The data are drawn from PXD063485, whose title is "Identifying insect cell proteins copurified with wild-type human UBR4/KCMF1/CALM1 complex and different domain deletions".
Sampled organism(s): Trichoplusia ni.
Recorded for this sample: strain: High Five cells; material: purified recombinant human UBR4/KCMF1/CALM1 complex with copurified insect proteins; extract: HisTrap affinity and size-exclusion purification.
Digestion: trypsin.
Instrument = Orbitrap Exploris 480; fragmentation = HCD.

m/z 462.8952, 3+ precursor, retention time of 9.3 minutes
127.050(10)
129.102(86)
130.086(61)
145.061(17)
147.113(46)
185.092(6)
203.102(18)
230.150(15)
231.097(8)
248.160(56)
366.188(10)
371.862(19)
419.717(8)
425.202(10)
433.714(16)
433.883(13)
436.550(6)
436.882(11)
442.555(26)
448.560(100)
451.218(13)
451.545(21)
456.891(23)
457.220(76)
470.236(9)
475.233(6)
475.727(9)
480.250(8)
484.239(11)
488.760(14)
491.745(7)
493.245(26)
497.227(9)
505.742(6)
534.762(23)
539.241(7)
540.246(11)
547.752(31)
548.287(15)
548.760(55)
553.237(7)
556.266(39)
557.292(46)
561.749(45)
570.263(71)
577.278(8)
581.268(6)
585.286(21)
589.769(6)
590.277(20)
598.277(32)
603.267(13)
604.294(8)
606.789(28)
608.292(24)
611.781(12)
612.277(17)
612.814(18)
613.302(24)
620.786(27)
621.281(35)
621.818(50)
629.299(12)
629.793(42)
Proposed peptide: [Carbamyl]-TEHRSERAETK
Assignment confidence: moderate
Observed mass: 1385.664 Da
Ions assigned:
| m/z | ion |
|---|---|
| 129.102 | y_1-H2O |
| 130.086 | y_1-NH3 |
| 145.061 | b_1 |
| 147.113 | y_1 |
| 203.102 | int(ET-CO) |
| 230.150 | y_2-H2O |
| 231.097 | int(ET) |
| 248.160 | y_2 |
| 371.862 | y_9^3 |
| 456.891 | precursor-H2O^3 |
| 457.220 | precursor-NH3^3 |
| 480.250 | y_8-NH3^2 |
| 488.760 | y_8^2 |
| 497.227 | b_8-NH3^2 |
| 505.742 | b_8^2 |
| 548.287 | y_9-H2O^2 |
| 557.292 | y_9^2 |
| 561.749 | b_9-NH3^2 |
| 570.263 | b_9^2 |
| 611.781 | b_10-H2O^2 |
| 612.277 | b_10-NH3^2 |
| 612.814 | y_10-H2O^2 |
| 613.302 | y_10-NH3^2 |
| 620.786 | b_10^2 |
| 621.818 | y_10^2 |